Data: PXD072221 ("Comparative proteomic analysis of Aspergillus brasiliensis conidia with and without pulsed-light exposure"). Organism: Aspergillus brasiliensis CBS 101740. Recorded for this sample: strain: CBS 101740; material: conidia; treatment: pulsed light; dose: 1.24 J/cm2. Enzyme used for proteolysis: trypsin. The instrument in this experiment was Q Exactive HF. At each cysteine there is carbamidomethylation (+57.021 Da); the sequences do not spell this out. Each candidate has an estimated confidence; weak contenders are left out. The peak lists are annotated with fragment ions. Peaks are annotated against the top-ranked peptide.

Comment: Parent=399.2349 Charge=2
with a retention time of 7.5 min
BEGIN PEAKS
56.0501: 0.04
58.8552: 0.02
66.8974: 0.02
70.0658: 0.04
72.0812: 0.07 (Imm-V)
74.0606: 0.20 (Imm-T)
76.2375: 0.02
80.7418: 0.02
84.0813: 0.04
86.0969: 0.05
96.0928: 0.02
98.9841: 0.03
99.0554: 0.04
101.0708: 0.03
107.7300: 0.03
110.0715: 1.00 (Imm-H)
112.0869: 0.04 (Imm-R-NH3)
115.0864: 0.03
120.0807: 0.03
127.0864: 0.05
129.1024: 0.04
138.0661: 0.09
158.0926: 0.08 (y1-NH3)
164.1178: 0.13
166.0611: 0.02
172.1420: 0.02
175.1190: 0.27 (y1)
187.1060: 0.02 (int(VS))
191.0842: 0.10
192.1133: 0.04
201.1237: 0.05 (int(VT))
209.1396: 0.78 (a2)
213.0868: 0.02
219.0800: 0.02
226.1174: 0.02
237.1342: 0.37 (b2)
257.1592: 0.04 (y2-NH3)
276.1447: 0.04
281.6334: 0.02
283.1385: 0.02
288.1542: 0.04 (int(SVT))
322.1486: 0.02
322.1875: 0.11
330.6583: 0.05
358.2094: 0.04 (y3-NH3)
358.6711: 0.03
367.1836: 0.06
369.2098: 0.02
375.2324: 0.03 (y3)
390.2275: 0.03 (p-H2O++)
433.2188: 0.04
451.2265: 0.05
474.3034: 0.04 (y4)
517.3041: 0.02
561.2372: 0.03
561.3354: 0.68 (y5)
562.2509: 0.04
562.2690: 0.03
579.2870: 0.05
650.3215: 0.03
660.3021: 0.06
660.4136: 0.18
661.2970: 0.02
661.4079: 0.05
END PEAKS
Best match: HVSVTVR (prob. 99%)
Modifications: none
Elemental formula: C34H60N12O10
Protein match: Multicopper oxidase (ASPBRDRAFT_197903, A0A1L9UEW8)
Observed mass: 796.455 Da